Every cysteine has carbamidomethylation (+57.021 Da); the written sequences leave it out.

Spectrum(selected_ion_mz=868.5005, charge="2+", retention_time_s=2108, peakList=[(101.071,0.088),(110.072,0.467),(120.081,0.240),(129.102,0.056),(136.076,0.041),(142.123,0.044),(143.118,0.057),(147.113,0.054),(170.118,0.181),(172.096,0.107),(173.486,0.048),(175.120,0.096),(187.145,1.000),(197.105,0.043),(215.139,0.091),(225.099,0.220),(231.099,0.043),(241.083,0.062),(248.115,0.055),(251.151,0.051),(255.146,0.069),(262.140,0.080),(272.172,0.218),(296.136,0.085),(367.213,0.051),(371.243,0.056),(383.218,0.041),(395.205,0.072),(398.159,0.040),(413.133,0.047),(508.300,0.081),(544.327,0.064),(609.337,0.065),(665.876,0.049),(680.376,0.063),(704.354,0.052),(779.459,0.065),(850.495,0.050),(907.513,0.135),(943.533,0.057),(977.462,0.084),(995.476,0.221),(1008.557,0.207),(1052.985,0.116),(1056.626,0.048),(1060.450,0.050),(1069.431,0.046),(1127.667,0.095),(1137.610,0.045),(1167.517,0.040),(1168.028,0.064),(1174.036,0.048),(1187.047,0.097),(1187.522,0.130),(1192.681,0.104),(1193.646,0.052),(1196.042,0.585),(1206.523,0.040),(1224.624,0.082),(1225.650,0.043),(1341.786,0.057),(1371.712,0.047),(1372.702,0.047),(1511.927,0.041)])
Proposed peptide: HSAVK[hydroxyisobutyryl]ALTGGIAHLFK, probability 90%
PTMs: hydroxyisobutyrylation on K5
Chemical formula: C80H130N22O21
Calculated monoisotopic mass: 1734.9781 Da
Precursor mass error: +4.8 ppm
Matched intensity: 29%
Bond coverage: 9 of 15
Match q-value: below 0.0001
Protein's organism: Mus musculus
Observed mass: 1734.986 Da
Residues whose order the peaks leave open: H1-S2, T8-G10, I11-A12, H13-F15
Assignments: {"110.072": "Imm-H", "120.081": "Imm-F", "225.099": "b2", "1008.557": "b10", "1192.681": "b12", "1127.667": "y11", "296.136": "b3", "395.205": "b4", "609.337": "b5", "544.327": "y4", "680.376": "b6", "1341.786": "y12", "943.533": "y9", "129.102": "y1-H2O", "147.113": "y1", "1056.626": "y10", "197.105": "a2"}

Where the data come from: The sample was taken from Mus musculus. Proteins were subjected to digestion with trypsin. The spectra come from Q Exactive Plus, and fragmentation was by HCD.